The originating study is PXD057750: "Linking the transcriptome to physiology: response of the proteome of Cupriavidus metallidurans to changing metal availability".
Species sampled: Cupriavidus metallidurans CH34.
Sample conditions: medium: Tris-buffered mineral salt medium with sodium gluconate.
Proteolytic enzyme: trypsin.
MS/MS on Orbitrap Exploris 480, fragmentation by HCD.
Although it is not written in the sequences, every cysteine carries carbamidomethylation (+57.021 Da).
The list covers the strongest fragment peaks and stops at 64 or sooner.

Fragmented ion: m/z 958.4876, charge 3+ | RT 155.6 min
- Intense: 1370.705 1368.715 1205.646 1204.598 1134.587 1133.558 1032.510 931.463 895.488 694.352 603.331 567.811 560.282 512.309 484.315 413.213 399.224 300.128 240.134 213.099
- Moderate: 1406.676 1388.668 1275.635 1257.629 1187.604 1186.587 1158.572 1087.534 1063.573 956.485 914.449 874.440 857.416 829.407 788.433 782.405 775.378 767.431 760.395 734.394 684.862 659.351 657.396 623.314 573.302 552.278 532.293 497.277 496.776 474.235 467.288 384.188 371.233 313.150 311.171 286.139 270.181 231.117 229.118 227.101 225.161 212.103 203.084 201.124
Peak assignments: {"213.099": "y2 +GH", "300.128": "y3 +S", "413.213": "y4 +L", "560.282": "y5 +F", "659.351": "y6 +V", "760.395": "y7 +T", "874.440": "y8 +N", "931.463": "y9 +G", "1032.510": "y10 +T", "1133.558": "y11 +T", "1204.598": "y12 +A", "1275.635": "y13 +A", "1406.676": "y14 +M", "270.181": "b3 +LGV", "399.224": "b4 +E", "512.309": "b5 +L", "767.431": "b8 +PSA", "895.488": "b10 +GA", "1063.573": "b12 +PA", "1205.646": "b14 +AA", "1368.715": "b15 +Y", "857.416": "y8-NH3", "1186.587": "y12-H2O", "1257.629": "y13-H2O", "1388.668": "y14-H2O", "484.315": "a5", "201.124": "internal-TV", "203.084": "internal-MA", "229.118": "internal-VE", "231.117": "internal-VM", "240.134": "internal-APA", "286.139": "internal-GVE", "311.171": "internal-APAA", "313.150": "internal-PSAG", "384.188": "internal-PSAGA", "474.235": "internal-PAAAY", "573.302": "internal-PAAAYV"}
Matches:
- LGVELPSAGAPAAAYVMAATTGNTVFLSGH, probability 99%
Modifications: none
Formula: C128H201N33O40S
Calculated monoisotopic mass: 2872.4429 Da
Explained intensity: 70%
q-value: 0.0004
Source protein: Endoribonuclease L-PSP (Protein synthesis inhibitor) (Rmet_2512, Q1LKD7)
Protein positions: 10-39
Measured neutral mass: 2872.441 Da
Order taken from the database: L1-V3, P6-A8, G9-A10, P11-A12, G29-H30